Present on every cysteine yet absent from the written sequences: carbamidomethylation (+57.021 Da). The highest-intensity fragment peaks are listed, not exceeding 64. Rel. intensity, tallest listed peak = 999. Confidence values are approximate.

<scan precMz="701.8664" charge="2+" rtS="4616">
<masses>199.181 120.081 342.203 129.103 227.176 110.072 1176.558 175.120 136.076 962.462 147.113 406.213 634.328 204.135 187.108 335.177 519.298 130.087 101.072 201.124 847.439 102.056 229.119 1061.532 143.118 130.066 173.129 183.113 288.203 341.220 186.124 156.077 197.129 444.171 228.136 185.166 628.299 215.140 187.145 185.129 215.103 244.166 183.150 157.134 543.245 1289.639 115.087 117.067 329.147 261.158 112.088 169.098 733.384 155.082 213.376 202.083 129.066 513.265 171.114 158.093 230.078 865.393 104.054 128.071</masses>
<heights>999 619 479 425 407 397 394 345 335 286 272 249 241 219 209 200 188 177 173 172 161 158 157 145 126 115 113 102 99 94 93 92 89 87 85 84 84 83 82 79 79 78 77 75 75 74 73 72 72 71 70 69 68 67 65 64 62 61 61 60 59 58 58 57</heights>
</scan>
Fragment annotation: 147.113 (y(1)+ +K), 204.135 (y(2)+ +G), 406.213 (y(4)+ +MA), 519.298 (y(5)+ +I), 962.462 (y(9)+), 1061.532 (y(10)+ +V), 1176.558 (y(11)+ +D), 1289.639 (y(12)+ +L), 227.176 (b(2)+ +LL), 342.203 (b(3)+ +D), 129.103 (y(1)-H2O+), 130.087 (y(1)-NH3+), 186.124 (y(2)-H2O+), 187.108 (y(2)-NH3+), 199.181 (a(2)+), 444.171 (QDAE internal), 101.072 (Imm-Q), 102.056 (Imm-E), 104.054 (Imm-M)
Rank 1: LLDVQDAEIMAGK
Probability correct: 95%
Mods: none | Calculated mass: 1401.7174 Da | Precursor mass error: +0.6 ppm | Intensity explained: 48% | Bonds covered: 8 of 12 | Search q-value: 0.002 | From protein: Adhesion G-protein coupled receptor V1 (ADGRV1, Q8WXG9) | Observed mass: 1401.718 Da | Stretches of unproven order: Q5-E8, M10-A11

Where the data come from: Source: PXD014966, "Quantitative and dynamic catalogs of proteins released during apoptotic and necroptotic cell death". The sample derives from Homo sapiens. Conditions of this sample: time: 3 h; method: label-free. Digest: trypsin. Fragmentation technique: HCD.